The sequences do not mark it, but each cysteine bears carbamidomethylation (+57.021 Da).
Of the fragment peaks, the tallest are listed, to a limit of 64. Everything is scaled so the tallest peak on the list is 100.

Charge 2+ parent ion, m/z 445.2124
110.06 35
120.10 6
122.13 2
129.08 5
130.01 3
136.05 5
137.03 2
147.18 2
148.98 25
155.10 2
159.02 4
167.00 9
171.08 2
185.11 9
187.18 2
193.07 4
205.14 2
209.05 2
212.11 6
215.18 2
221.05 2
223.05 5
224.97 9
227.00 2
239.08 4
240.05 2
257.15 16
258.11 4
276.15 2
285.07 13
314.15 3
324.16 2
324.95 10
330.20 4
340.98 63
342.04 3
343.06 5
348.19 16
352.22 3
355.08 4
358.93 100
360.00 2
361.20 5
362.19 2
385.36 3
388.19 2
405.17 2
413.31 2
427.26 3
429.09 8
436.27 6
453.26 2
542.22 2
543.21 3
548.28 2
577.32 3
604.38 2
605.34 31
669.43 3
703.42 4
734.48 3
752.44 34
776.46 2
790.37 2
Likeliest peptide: HFGAEYR(+10.01) - secure
Modified residues: a heavy SILAC label on R7 | Cleavages seen: 5 of 6 | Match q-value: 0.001 | From protein: Thymidylate synthase (TYMS, P04818) | Position in protein: 141-147 | Species: Homo sapiens | Residues the ladder does not order: G3-A4
Fragment ions: {"185.11": "y1", "348.19": "y2", "605.34": "y5", "752.44": "y6", "285.07": "b2", "413.31": "b4", "542.22": "b5", "167.00": "y1-H2O", "330.20": "y2-H2O", "324.16": "b3-H2O", "257.15": "a2", "314.15": "a3", "120.10": "Imm-F", "136.05": "Imm-Y"}

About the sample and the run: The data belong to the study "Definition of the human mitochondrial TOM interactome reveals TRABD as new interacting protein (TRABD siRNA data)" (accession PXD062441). The sample comes from Homo sapiens. Sample conditions: strain: HEK293 Flp-In T-REx; material: whole cell lysate; medium: SILAC DMEM high glucose with 10% dialyzed FBS; time: 72 h after siRNA transfection; silac mix: TRABD siRNA versus non-targeting siRNA. The enzyme used for digestion was trypsin. Mass spectrometer Orbitrap Ascend, fragmentation HCD. The fragment scans are low resolution (about ±0.5 m/z).